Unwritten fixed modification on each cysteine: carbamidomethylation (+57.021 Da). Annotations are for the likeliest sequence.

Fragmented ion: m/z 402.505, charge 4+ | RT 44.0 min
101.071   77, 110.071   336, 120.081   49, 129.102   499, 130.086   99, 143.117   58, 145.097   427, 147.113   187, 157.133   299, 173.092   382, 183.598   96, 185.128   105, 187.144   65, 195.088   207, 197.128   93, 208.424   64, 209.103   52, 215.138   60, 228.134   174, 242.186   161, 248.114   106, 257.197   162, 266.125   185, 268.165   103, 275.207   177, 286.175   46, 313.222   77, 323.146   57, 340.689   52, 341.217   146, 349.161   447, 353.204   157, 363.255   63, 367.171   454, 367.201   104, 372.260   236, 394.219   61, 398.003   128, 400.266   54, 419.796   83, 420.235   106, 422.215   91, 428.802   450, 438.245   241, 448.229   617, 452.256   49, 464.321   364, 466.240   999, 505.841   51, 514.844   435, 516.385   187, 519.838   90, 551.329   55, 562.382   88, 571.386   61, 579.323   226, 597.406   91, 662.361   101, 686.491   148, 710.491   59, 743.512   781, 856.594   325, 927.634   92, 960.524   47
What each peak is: 147.113 = y(1) +K, 275.207 = y(2) +K, 516.385 = y(4) +LK, 686.491 = y(6) +GI, 743.512 = y(7) +G, 372.260 = y(7)²⁺, 856.594 = y(8) +L, 428.802 = y(8)²⁺, 927.634 = y(9) +A, 464.321 = y(9)²⁺, 514.844 = y(10)²⁺ +T, 571.386 = y(11)²⁺ +L, 195.088 = b(2) +HG, 266.125 = b(3) +A, 367.171 = b(4) +T, 466.240 = b(5) +V, 579.323 = b(6) +L, 340.689 = b(7)²⁺ +T, 129.102 = y(1)-H2O, 130.086 = y(1)-NH3, 257.197 = y(2)-H2O, 505.841 = y(10)-H2O²⁺, 562.382 = y(11)-H2O²⁺, 248.114 = b(3)-H2O, 349.161 = b(4)-H2O, 448.229 = b(5)-H2O, 662.361 = b(7)-H2O, 367.201 = b(8)-H2O²⁺, 452.256 = b(10)-H2O²⁺, 960.524 = b(11)-H2O, 438.245 = a(5), 551.329 = a(6), 398.003 = prec-H2O⁴⁺, 145.097 = internal AT-CO, 157.133 = internal AL-CO, 173.092 = internal AT, 185.128 = internal AL, 187.144 = internal LT-CO, 197.128 = internal LT-H2O, 215.138 = internal LT, 228.134 = internal LGG, 242.186 = internal LK, 268.165 = internal LTA-H2O, 286.175 = internal LTA, 341.217 = internal LGGI, 110.071 = imm. H
Proposed peptides: {"HGATVLTALGGILKKK": 0.99}
Chemical formula: C73H131N21O19 | Calculated monoisotopic mass: 1605.9930 Da | Backbone bonds with an ion: 12 of 15 | Observed mass: 1605.991 Da | Residues whose order the peaks leave open: H1-G2, G11-I12, L13-K14

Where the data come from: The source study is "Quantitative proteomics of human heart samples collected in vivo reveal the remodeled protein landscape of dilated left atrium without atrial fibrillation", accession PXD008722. Organism of origin: Homo sapiens. Conditions of this sample: material: right atrium biopsy; clinical group: mitral valve regurgitation; fraction: 4. The protease here was trypsin. Run on Q Exactive, fragmented with HCD.